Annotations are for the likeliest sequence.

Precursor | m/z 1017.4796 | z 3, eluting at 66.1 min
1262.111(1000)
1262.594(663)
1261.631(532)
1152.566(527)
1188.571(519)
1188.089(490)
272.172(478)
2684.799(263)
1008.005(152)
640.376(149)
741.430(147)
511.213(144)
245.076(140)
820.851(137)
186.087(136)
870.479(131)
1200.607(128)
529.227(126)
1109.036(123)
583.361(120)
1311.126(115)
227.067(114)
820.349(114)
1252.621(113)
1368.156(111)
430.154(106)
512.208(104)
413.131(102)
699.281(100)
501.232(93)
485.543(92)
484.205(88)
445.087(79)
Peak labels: {"186.087": "int. AN", "227.067": "b2-H2O", "245.076": "b2", "272.172": "y2", "413.131": "b4-NH3", "430.154": "b4", "501.232": "a5", "511.213": "b5-H2O", "512.208": "b5-NH3", "529.227": "b5", "583.361": "y5", "640.376": "y6", "741.430": "y7", "820.349": "b15^2+", "820.851": "b15^2+ isotope", "870.479": "y8", "1008.005": "y18^2+", "1109.036": "y20^2+", "1152.566": "y21^2+", "1188.089": "y22^2+", "1252.621": "y23-H2O^2+", "1261.631": "y23^2+", "1311.126": "y24^2+", "1368.156": "y25^2+"}
Top hit: EDANVFASAMMHALEVLNSQETGPTLPR, carrying a sodium ion in place of a proton (+21.982 Da) at an undetermined site
Confidence in the match: fairly high
Competing matches: n/a
Neutral mass: 3049.417 Da

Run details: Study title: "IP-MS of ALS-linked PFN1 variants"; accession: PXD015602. The sample under study is from Homo sapiens. Enzyme: trypsin. Spectra were recorded on Q Exactive using HCD fragmentation.